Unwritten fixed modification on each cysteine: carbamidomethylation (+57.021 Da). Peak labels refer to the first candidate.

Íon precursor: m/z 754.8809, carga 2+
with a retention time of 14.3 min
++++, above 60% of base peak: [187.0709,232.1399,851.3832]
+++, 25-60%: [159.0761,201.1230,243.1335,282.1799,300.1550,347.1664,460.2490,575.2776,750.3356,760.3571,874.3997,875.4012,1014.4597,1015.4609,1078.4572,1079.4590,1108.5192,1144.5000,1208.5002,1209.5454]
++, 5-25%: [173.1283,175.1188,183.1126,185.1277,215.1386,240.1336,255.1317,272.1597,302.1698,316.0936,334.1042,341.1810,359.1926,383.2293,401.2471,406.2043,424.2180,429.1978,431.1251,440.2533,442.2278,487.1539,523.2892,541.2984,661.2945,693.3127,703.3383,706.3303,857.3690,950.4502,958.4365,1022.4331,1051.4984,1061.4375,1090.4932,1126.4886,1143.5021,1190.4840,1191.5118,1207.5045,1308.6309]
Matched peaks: a2 173.1283 | y1 175.1188 | b2-H2O 183.1126 | b2 201.1230 | b3-H2O 282.1799 | internal TVT 302.1698 | internal TVTG 359.1926 | b4-H2O 383.2293 | y4 406.2043 | b5-H2O 440.2533 | b6-H2O 541.2984 | y7 693.3127 | y8 750.3356 | y9 851.3832 | y10 950.4502 | y11 1051.4984 | y12 1108.5192 | y14 1308.6309
Top hit: VTVTGTVTGGTEGSSR
Certainty: 0.99
Matched intensity: 25% | Residues whose order the peaks leave open: V1-T2, V3-T4, G10-E12, G13-S15
Apparently also in the isolation window: DAIEGM[Oxidation]NGQDLDGR, 2+, precursor 753.83. Ions: b2 187.0709 | y2 232.1399 | b3 300.1550 | y3 347.1664 | b4 429.1978 | y4 460.2490 | y5 575.2776 | y6 703.3383 | y7 760.3571 | y8 874.3997 | y10 1078.4572 | y11 1207.5045

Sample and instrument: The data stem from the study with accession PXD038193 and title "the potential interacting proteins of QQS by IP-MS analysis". organism=Arabidopsis thaliana. The study looks for proteins that interact with QQS in Arabidopsis anthers at flower stages 12-15. Anthers from plants overexpressing tagged QQS (35S:QQS-Flag or 35S:QQS-GFP) and from wild type were immunoprecipitated with anti-FLAG or anti-GFP and analysed by MS. Wild type serves as the background control for each tag. Experimental condition: material: anthers; time: flower stage 12-15; genotype: QQS overexpression (35S:QQS-GFP); extract: anti-GFP immunoprecipitation. Proteolysis: trypsin. The instrument was LTQ, and the fragmentation method was HCD.